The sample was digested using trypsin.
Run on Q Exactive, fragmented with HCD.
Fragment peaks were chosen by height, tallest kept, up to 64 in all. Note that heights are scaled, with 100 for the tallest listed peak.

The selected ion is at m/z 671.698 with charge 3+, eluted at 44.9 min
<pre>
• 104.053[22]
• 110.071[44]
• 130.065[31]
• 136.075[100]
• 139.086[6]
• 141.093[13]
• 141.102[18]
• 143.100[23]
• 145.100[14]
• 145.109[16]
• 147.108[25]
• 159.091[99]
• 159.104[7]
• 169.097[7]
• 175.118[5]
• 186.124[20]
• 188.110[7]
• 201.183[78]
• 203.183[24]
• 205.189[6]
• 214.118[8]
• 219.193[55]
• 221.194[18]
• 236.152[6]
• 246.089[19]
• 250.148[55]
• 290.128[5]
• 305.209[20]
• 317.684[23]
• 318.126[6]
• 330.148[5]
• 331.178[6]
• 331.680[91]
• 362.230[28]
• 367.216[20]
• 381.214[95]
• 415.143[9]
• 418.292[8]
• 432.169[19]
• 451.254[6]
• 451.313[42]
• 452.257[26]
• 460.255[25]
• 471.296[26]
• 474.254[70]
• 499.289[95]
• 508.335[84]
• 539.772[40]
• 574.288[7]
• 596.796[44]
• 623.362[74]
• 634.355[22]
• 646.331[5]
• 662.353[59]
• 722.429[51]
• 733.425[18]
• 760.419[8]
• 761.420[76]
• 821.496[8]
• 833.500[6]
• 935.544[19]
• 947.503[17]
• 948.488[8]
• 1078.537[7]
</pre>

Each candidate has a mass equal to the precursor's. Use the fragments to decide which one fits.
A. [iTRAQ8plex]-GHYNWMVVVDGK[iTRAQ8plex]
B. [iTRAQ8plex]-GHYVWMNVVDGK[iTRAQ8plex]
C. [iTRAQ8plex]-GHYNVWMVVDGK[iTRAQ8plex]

[iTRAQ8plex]-GHYVWMNVVDGK[iTRAQ8plex], listed as B. For the b and y ions, the match counts are 12 for A, 19 for B and 12 for C.

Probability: 99%
Interpreted peaks:
y1: 451.313
y2: 508.335
y3: 623.362
y4: 722.429
y5: 821.496
y6: 935.544
b1: 362.230
b2: 499.289
b2(2+): 250.148
b3: 662.353
b3(2+): 331.680
b4: 761.420
b4(2+): 381.214
b5: 947.503
b5(2+): 474.254
b6: 1078.537
b6(2+): 539.772
b7(2+): 596.796
b8(2+): 646.331
a2: 471.296
a3: 634.355
a4: 733.425
internal NV-CO: 186.124
internal NV: 214.118
internal MN: 246.089
internal WM-CO: 290.128
internal WM: 318.126
internal WMN: 432.169
imm. M: 104.053
imm. H: 110.071
imm. Y: 136.075
imm. W: 159.091
intact tag: 305.209